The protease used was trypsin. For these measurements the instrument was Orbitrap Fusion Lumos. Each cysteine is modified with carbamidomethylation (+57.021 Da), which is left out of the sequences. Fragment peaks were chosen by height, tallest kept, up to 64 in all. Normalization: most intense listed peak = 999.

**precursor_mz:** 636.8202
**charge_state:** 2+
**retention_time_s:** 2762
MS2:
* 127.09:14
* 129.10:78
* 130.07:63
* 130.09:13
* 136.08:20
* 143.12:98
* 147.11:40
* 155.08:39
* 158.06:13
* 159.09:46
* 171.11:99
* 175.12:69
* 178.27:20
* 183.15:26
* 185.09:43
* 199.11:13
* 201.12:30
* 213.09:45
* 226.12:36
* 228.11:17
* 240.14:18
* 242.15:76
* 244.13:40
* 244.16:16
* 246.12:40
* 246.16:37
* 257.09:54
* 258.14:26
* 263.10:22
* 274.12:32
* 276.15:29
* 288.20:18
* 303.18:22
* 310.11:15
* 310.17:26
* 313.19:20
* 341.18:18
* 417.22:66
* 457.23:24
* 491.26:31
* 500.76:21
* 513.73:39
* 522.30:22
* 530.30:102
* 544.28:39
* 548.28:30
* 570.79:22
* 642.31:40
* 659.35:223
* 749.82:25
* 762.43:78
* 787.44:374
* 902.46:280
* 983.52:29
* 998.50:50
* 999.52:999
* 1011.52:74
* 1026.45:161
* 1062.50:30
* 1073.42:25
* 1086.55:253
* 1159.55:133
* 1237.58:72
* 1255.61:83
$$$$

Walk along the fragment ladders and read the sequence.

The precursor m/z of 636.8202 at charge 2+ translates to a neutral mass of 1271.626 Da.

y series, read from the C-terminus, starting from water plus a proton (19.018):
y1 175.12: +156.10 = R
y2 303.18: +128.06 = Q
y3 417.22: +114.04 = N
y4 530.30: +113.08 = L/I
y5 659.35: +129.05 = E
y6 787.44: +128.09 = K
y7 902.46: +115.02 = D
y8 999.52: +97.06 = P
y9 1086.55: +87.03 = S
The whole peptide (MH+) lies 186.08 above the last y ion, matching W

matched_peptide = WSPDKEINQR; calculated_mass = 1271.626 Da. Telling L from I takes more than these masses.

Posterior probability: 99%
Annotated peaks: imm(W) = 159.09 | y1 = 175.12 | internal SP = 185.09 | internal PD = 213.09 | internal KE-H2O = 240.14 | internal DK = 244.13 | a2 = 246.12 | internal KE = 258.14 | b2 = 274.12 | y2 = 303.18 | y3 = 417.22 | y8-H2O(2+) = 491.26 | y4 = 530.30 | y5-NH3 = 642.31 | y5 = 659.35 | y6 = 787.44 | y7 = 902.46 | y8 = 999.52 | y9 = 1086.55